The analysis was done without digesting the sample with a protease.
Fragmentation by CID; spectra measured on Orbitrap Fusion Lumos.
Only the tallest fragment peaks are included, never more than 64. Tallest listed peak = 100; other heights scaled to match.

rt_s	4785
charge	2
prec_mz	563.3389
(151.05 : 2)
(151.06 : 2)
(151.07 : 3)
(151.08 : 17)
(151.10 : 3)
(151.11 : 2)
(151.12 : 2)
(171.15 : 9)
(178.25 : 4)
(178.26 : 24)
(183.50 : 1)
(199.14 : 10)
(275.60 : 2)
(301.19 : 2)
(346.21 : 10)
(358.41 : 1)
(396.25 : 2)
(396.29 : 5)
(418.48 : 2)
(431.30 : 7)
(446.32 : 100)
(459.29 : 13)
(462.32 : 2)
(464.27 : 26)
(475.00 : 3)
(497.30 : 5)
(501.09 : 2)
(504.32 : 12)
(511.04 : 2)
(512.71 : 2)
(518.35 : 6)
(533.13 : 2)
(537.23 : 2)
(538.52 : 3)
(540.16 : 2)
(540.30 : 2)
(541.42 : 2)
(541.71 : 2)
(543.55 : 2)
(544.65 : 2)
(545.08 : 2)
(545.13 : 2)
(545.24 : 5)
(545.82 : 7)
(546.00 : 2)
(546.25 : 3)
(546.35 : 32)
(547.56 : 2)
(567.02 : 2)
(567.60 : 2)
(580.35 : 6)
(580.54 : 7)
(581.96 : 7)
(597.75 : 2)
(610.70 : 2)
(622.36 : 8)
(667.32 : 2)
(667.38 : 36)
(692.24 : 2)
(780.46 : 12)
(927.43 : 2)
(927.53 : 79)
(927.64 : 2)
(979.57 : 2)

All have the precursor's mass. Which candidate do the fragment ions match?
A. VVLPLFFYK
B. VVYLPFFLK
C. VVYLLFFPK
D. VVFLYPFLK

D; VVFLYPFLK. Matching the b and y ions to the spectrum gives 4 for A, 4 for B, 4 for C and 10 for D.

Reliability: 0.99
Peak labels:
927.53	y7
667.38	y5
464.27	y7++
459.29	b4
780.46	y6
504.32	y4
199.14	b2
346.21	b3
171.15	a2
622.36	b5
431.30	a4
979.57	b8